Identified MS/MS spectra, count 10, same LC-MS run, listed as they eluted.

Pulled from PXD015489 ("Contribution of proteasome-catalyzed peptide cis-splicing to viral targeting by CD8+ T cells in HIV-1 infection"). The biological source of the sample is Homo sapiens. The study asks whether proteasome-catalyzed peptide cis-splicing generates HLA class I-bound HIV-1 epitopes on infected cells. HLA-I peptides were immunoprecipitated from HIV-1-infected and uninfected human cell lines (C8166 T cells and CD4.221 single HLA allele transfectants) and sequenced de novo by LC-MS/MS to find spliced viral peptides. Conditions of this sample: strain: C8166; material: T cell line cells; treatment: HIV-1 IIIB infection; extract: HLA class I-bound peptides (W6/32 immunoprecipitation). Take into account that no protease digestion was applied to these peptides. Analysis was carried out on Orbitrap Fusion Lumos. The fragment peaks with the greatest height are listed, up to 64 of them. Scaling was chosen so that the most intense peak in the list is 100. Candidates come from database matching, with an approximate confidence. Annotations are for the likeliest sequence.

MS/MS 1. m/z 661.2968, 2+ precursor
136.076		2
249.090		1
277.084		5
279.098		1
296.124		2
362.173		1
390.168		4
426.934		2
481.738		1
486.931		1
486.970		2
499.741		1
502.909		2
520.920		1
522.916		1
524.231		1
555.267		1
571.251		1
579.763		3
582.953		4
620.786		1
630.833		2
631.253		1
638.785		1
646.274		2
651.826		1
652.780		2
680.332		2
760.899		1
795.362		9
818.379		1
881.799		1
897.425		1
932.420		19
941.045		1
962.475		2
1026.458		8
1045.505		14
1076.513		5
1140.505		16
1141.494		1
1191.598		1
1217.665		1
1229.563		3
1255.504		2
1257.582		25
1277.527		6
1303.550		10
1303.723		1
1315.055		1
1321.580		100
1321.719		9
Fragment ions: [(296.124, "y2"), (524.231, "y4"), (680.332, "y5"), (795.362, "y6"), (932.420, "y7"), (1045.505, "y8"), (277.084, "b2"), (390.168, "b3"), (897.425, "b7"), (1026.458, "b8"), (1140.505, "b9"), (279.098, "y2-NH3"), (1076.513, "b9-CH4SO"), (249.090, "a2"), (362.173, "a3"), (652.780, "p-NH3++"), (1321.580, "p"), (136.076, "Y immonium")]
Peptide: M(+15.99)EIHDRVENY
Conf.: secure, 99%
PTMs: oxidation on M1 | Precursor neutral mass: 1320.579 Da

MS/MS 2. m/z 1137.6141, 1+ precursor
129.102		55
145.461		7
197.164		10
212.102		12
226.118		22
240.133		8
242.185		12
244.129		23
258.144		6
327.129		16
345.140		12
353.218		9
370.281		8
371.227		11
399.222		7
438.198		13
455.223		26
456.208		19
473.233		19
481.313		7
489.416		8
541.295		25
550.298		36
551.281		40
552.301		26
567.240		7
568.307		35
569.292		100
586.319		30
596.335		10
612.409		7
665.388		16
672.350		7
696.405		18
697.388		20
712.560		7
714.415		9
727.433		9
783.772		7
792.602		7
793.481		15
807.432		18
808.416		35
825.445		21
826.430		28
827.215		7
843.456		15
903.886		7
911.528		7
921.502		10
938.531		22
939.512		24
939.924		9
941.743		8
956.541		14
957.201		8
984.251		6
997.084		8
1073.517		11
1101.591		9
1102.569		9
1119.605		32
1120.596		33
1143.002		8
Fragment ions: [(552.301, "y4"), (665.388, "y5"), (793.481, "y6"), (345.140, "b3"), (473.233, "b4"), (586.319, "b5"), (714.415, "b6"), (843.456, "b7"), (956.541, "b8"), (455.223, "b4-H2O"), (456.208, "b4-NH3"), (568.307, "b5-H2O"), (569.292, "b5-NH3"), (696.405, "b6-H2O"), (697.388, "b6-NH3"), (825.445, "b7-H2O"), (826.430, "b7-NH3"), (938.531, "b8-H2O"), (939.512, "b8-NH3"), (1119.605, "p-H2O"), (1120.596, "p-NH3"), (240.133, "internal KE-H2O"), (242.185, "internal KL"), (244.129, "internal DK"), (258.144, "internal KE"), (353.218, "internal LKE-H2O"), (370.281, "internal KLK"), (371.227, "internal LKE")]
Peptide: QTDKLKELY
Conf.: secure, 99%
PTMs: none | Precursor neutral mass: 1136.607 Da

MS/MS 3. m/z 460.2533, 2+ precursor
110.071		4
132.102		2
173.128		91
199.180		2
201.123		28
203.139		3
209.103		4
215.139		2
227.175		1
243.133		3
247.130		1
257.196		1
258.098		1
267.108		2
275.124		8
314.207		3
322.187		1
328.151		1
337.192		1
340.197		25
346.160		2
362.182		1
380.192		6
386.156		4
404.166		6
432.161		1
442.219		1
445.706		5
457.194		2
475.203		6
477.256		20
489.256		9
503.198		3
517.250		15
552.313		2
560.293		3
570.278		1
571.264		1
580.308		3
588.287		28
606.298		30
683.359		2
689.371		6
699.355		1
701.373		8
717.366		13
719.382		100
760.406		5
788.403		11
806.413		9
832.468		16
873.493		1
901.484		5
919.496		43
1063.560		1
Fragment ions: [(132.102, "y1"), (203.139, "y2"), (340.197, "y3"), (477.256, "y4"), (606.298, "y5"), (719.382, "y6"), (832.468, "y7"), (201.123, "b2"), (314.207, "b3"), (580.308, "b5"), (717.366, "b6"), (788.403, "b7"), (322.187, "y3-H2O"), (588.287, "y5-H2O"), (701.373, "y6-H2O"), (699.355, "b6-H2O"), (173.128, "a2"), (552.313, "a5"), (689.371, "a6"), (760.406, "a7"), (919.496, "p"), (199.180, "internal LL-CO"), (209.103, "internal HA"), (215.139, "internal LE-CO"), (227.175, "internal LL"), (243.133, "internal LE"), (247.130, "internal HH-CO"), (267.108, "internal EH"), (275.124, "internal HH"), (346.160, "internal HHA"), (362.182, "internal LEH-H2O"), (380.192, "internal LEH"), (386.156, "internal EHH-H2O"), (404.166, "internal EHH"), (475.203, "internal EHHA"), (517.250, "internal LEHH"), (110.071, "H immonium")]
Peptide: SLLEHHAL
Conf.: secure, 99%
PTMs: none | Precursor neutral mass: 918.492 Da

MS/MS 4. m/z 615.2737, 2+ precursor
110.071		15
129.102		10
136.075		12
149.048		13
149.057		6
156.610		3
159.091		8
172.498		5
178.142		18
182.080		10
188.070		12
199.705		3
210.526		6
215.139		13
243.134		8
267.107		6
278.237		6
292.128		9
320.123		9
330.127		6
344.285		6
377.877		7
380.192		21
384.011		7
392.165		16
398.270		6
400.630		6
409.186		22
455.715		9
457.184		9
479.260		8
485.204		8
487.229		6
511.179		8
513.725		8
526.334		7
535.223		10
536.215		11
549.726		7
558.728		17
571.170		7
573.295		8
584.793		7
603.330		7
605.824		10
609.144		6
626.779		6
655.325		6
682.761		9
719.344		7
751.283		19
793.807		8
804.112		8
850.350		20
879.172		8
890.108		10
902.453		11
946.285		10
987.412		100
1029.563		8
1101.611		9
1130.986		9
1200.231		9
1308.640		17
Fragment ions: [(320.123, "y2"), (457.184, "y3"), (751.283, "y5"), (850.350, "y6"), (987.412, "y7"), (558.728, "y8++"), (243.134, "b2"), (380.192, "b3"), (479.260, "b4"), (455.715, "b7++"), (485.204, "y7-H2O++"), (549.726, "y8-H2O++"), (215.139, "a2"), (267.107, "internal EH"), (110.071, "H immonium"), (136.075, "Y immonium"), (159.091, "W immonium")]
Peptide: IEHVMYHDW
Conf.: secure, 99%
PTMs: none | Precursor neutral mass: 1228.533 Da

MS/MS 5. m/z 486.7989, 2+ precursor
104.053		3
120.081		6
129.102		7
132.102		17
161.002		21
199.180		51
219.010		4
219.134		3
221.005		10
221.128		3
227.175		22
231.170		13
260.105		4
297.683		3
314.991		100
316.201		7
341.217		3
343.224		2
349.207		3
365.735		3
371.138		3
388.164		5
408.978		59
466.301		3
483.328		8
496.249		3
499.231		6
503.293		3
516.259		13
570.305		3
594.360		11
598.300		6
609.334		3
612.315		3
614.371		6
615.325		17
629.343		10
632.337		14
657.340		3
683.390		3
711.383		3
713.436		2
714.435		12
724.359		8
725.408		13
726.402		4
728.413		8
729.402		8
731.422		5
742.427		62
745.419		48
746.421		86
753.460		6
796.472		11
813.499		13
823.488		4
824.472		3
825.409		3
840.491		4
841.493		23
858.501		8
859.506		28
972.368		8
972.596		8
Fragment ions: [(132.102, "y1"), (231.170, "y2"), (746.421, "y6"), (859.506, "y7"), (227.175, "b2"), (483.328, "b4"), (614.371, "b5"), (742.427, "b6"), (841.493, "b7"), (341.217, "y3-H2O"), (729.402, "y6-NH3"), (466.301, "b4-NH3"), (823.488, "b7-H2O"), (824.472, "b7-NH3"), (199.180, "a2"), (714.435, "a6"), (813.499, "a7"), (972.596, "p"), (260.105, "internal QM"), (388.164, "internal QMQ"), (516.259, "internal KQMQ"), (104.053, "M immonium")]
Peptide: ILKQMQVL
Conf.: secure, 99%
PTMs: none | Precursor neutral mass: 971.583 Da

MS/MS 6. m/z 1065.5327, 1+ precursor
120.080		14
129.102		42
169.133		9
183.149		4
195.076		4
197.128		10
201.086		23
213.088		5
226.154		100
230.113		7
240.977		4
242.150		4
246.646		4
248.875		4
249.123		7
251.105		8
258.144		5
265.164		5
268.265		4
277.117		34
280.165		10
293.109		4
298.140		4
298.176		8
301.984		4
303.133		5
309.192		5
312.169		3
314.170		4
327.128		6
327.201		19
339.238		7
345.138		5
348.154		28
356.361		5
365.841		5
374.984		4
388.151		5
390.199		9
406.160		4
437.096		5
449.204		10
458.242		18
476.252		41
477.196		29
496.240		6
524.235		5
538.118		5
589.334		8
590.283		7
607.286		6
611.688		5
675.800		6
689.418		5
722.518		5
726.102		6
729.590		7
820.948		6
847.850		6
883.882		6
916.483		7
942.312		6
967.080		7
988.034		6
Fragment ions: [(251.105, "y2"), (476.252, "y4"), (589.334, "y5"), (201.086, "b2"), (348.154, "b3"), (477.196, "b4"), (590.283, "b5"), (916.483, "b8"), (458.242, "y4-H2O"), (449.204, "a4"), (309.192, "internal PKT-H2O"), (327.201, "internal PKT"), (339.238, "internal LPK"), (388.151, "internal EFE-H2O"), (390.199, "internal FEL"), (406.160, "internal EFE"), (120.080, "F immonium")]
Peptide: AEFELPKTM
Conf.: secure, 99%
PTMs: none | Precursor neutral mass: 1064.525 Da

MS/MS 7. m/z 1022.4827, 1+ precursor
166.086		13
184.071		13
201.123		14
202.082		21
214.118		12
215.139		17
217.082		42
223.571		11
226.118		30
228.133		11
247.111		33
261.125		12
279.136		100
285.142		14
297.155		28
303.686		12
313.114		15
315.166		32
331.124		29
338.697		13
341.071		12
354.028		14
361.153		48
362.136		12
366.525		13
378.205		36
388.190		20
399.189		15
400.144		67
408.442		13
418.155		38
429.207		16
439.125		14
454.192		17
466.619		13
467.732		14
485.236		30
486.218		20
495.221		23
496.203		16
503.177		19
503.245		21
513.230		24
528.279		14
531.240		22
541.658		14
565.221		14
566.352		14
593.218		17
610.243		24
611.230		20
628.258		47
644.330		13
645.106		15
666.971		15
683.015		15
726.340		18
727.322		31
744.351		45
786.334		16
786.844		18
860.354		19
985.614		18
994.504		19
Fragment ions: [(279.136, "y2"), (378.205, "y3"), (217.082, "b2"), (331.124, "b3"), (418.155, "b4"), (531.240, "b5"), (744.351, "b7"), (215.139, "y2-CH4SO"), (261.125, "y2-H2O"), (400.144, "b4-H2O"), (513.230, "b5-H2O"), (628.258, "b6-NH3"), (726.340, "b7-H2O"), (727.322, "b7-NH3"), (503.245, "a5"), (297.155, "internal NSL-H2O"), (315.166, "internal NSL"), (361.153, "internal NVM(+15.99)"), (429.207, "internal NSLN")]
Peptide: SENSLNVM(+15.99)L
Conf.: secure, 99%
PTMs: oxidation on M8 | Precursor neutral mass: 1021.475 Da

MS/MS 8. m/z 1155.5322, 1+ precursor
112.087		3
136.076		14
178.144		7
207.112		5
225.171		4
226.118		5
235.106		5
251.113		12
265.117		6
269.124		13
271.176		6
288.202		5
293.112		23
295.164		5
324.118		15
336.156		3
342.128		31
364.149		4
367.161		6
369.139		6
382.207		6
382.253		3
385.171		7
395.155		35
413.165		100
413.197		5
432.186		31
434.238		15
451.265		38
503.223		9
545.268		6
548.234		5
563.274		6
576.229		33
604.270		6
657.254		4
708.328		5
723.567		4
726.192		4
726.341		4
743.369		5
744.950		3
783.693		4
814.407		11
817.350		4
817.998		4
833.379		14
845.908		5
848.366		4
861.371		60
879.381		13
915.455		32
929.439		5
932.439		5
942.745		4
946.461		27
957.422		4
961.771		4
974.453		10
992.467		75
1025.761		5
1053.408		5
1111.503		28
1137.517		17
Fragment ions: [(295.164, "y2"), (451.265, "y3"), (743.369, "y5"), (814.407, "y6"), (915.455, "y7"), (342.128, "b3"), (413.165, "b4"), (576.229, "b5"), (861.371, "b7"), (974.453, "b8"), (726.341, "y5-NH3"), (395.155, "b4-H2O"), (957.422, "b8-NH3"), (385.171, "a4"), (548.234, "a5"), (833.379, "a7"), (946.461, "a8"), (1137.517, "p-H2O"), (207.112, "internal AY-CO"), (235.106, "internal AY"), (265.117, "internal YE-CO"), (293.112, "internal YE"), (336.156, "internal TAY"), (364.149, "internal AYE"), (112.087, "R-NH3 immonium"), (136.076, "Y immonium")]
Peptide: (-17.03)-QETAYERLY
Conf.: secure, 99%
PTMs: cyclisation to pyroglutamate on the N-terminus | Precursor neutral mass: 1154.525 Da

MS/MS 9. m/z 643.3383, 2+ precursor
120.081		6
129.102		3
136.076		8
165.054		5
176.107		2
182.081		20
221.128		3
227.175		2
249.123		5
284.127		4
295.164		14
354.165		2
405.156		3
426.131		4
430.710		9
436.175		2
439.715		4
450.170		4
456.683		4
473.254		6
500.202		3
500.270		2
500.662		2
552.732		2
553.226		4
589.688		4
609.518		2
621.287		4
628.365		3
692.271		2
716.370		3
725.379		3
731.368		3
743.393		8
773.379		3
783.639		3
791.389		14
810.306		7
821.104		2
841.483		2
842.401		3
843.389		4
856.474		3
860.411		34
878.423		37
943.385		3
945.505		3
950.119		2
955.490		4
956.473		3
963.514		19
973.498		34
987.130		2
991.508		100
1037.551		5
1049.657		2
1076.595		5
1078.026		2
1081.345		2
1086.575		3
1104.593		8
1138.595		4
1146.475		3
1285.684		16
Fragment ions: [(182.081, "y1"), (295.164, "y2"), (1037.551, "y9"), (1138.595, "y10"), (249.123, "b2"), (621.287, "b5"), (791.389, "b7"), (878.423, "b8"), (439.715, "b8++"), (991.508, "b9"), (1104.593, "b10"), (773.379, "b7-H2O"), (860.411, "b8-H2O"), (430.710, "b8-H2O++"), (973.498, "b9-H2O"), (1086.575, "b10-H2O"), (221.128, "a2"), (963.514, "a9"), (1076.595, "a10"), (227.175, "internal LI"), (120.081, "F immonium"), (136.076, "Y immonium")]
Peptide: FTDKEGLSLIY
Conf.: secure, 99%
PTMs: none | Precursor neutral mass: 1284.662 Da

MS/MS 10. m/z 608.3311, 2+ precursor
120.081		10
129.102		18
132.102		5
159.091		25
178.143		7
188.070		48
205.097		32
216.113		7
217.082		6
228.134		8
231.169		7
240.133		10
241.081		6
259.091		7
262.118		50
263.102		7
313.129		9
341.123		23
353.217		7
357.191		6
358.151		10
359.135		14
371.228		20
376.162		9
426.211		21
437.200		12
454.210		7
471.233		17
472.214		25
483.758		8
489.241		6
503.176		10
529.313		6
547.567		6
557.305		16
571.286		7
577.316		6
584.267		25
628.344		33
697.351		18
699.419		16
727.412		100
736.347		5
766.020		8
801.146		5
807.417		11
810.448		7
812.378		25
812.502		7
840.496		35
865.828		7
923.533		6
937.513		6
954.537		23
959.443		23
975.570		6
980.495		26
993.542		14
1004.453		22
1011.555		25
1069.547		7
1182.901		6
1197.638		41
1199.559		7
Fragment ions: [(205.097, "y1"), (262.118, "y2"), (376.162, "y3"), (489.241, "y4"), (371.228, "b3"), (557.305, "b4"), (628.344, "b5"), (727.412, "b6"), (840.496, "b7"), (954.537, "b8"), (1011.555, "b9"), (358.151, "y3-H2O"), (359.135, "y3-NH3"), (471.233, "y4-H2O"), (472.214, "y4-NH3"), (571.286, "y5-NH3"), (1069.547, "y9-H2O"), (240.133, "b2-H2O"), (353.217, "b3-H2O"), (937.513, "b8-NH3"), (993.542, "b9-H2O"), (529.313, "a4"), (699.419, "a6"), (812.502, "a7"), (228.134, "internal LN"), (357.191, "internal WAV"), (159.091, "W immonium")]
Peptide: KELWAVLNGW
Conf.: secure, 99%
PTMs: none | Precursor neutral mass: 1214.648 Da